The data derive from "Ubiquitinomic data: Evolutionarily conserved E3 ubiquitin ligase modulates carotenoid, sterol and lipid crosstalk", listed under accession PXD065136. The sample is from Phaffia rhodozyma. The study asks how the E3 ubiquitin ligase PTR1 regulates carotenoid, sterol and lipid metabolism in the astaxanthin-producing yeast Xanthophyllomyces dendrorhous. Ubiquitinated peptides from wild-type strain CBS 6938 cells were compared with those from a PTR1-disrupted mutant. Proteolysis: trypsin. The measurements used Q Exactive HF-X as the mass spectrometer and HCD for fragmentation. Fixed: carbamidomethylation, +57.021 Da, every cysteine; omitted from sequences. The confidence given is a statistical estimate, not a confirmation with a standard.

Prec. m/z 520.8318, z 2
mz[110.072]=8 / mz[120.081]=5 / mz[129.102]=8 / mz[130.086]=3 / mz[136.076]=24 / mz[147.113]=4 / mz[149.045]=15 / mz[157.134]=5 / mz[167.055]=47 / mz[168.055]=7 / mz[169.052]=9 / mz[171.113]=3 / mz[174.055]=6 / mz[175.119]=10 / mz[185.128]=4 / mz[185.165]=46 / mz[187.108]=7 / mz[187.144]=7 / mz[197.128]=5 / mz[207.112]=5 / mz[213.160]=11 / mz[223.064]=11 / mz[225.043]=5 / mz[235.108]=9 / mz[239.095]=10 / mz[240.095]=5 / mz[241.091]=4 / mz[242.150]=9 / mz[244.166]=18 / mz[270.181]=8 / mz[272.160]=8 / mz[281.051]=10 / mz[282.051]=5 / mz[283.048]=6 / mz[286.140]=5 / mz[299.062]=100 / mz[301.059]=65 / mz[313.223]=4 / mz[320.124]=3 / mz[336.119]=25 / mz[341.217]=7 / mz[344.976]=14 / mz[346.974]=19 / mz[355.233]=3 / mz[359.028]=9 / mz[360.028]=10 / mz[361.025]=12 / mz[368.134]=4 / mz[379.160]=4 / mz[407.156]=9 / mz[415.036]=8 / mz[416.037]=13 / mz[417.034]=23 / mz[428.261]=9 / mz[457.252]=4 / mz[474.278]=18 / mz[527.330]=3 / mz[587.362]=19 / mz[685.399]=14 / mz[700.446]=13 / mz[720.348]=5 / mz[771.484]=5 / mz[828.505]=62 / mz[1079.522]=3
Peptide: VIGALLGK[GG]R (0.99)
Modifications: a diglycine remnant of ubiquitin on K8
Precursor error: -1.1 ppm
Matched intensity: 26%
Backbone bonds with an ion: 6 of 8
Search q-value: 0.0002
Protein: Mov34-domain-containing protein (A0A0F7SNV5)
Position in protein: 40-48
Stretches of unproven order: V1-I2, G7-K8
Fragment matches:
mz[110.072]=8 ? / mz[120.081]=5 ? / mz[129.102]=8 ? / mz[130.086]=3 ? / mz[136.076]=24 ? / mz[147.113]=4 ? / mz[149.045]=15 ? / mz[157.134]=5 ? / mz[167.055]=47 ? / mz[168.055]=7 ? / mz[169.052]=9 ? / mz[171.113]=3 ? / mz[174.055]=6 ? / mz[175.119]=10 y1 / mz[185.128]=4 ? / mz[185.165]=46 a2 / mz[187.108]=7 ? / mz[187.144]=7 ? / mz[197.128]=5 ? / mz[207.112]=5 ? / mz[213.160]=11 b2 / mz[223.064]=11 ? / mz[225.043]=5 ? / mz[235.108]=9 ? / mz[239.095]=10 ? / mz[240.095]=5 ? / mz[241.091]=4 ? / mz[242.150]=9 internal IGA / mz[244.166]=18 ? / mz[270.181]=8 b3 / mz[272.160]=8 ? / mz[281.051]=10 ? / mz[282.051]=5 ? / mz[283.048]=6 ? / mz[286.140]=5 ? / mz[299.062]=100 ? / mz[301.059]=65 ? / mz[313.223]=4 a4 / mz[320.124]=3 ? / mz[336.119]=25 ? / mz[341.217]=7 b4 / mz[344.976]=14 ? / mz[346.974]=19 ? / mz[355.233]=3 internal IGAL / mz[359.028]=9 ? / mz[360.028]=10 ? / mz[361.025]=12 ? / mz[368.134]=4 ? / mz[379.160]=4 ? / mz[407.156]=9 ? / mz[415.036]=8 ? / mz[416.037]=13 ? / mz[417.034]=23 ? / mz[428.261]=9 ? / mz[457.252]=4 y3-NH3 / mz[474.278]=18 y3 / mz[527.330]=3 ? / mz[587.362]=19 y4 / mz[685.399]=14 ? / mz[700.446]=13 y5 / mz[720.348]=5 ? / mz[771.484]=5 y6 / mz[828.505]=62 y7 / mz[1079.522]=3 ?